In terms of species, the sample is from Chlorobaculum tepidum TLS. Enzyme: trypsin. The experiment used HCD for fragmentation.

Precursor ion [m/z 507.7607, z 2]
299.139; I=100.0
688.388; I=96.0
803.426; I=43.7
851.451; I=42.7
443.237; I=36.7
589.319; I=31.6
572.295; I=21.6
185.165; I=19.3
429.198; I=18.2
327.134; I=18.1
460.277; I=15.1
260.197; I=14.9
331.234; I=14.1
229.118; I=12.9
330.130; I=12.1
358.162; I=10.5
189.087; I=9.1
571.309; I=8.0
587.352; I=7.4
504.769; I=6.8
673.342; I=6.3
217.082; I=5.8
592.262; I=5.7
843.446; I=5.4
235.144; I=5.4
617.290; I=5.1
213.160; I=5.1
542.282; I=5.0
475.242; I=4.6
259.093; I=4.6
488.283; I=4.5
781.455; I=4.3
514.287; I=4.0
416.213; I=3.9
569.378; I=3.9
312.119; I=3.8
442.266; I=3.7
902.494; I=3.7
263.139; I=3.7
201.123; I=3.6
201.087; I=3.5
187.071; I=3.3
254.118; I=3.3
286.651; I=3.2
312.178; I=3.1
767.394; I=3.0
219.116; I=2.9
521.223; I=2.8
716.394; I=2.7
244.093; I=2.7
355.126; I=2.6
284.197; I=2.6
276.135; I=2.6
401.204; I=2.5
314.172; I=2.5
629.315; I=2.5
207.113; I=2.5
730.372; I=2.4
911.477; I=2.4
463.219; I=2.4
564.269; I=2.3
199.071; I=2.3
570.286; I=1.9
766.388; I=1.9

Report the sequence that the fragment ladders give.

Since the precursor at m/z 507.7607 has charge 2+, its neutral mass is 1013.507 Da.

y ladder, read from the C-terminal end, beginning with water plus a proton (19.018):
y2 260.197: +241.179 = a gap that could be K + L/I
y3 331.234: +71.037 = A
y4 460.277: +129.043 = E
y5 589.319: +129.042 = E
y6 688.388: +99.069 = V
y7 851.451: +163.063 = Y
Between the last y ion and the whole peptide (MH+): 163.06 = Y

From these steps alone: YYVEEA<gap 241.179>.

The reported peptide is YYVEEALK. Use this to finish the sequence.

Gap 241.179 -> LK (241.179)
Calculated mass 1013.507 Da; observed 1013.507 Da.

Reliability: 0.99
Identified fragments: 260.197: y_2, 331.234: y_3, 460.277: y_4, 589.319: y_5, 688.388: y_6, 851.451: y_7, 327.134: b_2, 442.266: y_4-H2O, 571.309: y_5-H2O, 572.295: y_5-NH3, 286.651: y_5-NH3²⁺, 299.139: a_2, 201.087: internal EA, 201.123: internal VE-CO, 229.118: internal VE, 235.144: internal YV-CO, 259.093: internal EE, 263.139: internal YV, 312.119: internal EEA-H2O, 314.172: internal EAL, 330.130: internal EEA, 358.162: internal VEE, 429.198: internal VEEA, 521.223: internal YVEE
Likely interfering peptide: LVSEVALER, charge 2, m/z 508.29; its peaks: 213.160: b_2, 488.283: y_4, 587.352: y_5, 716.394: y_6, 803.426: y_7, 902.494: y_8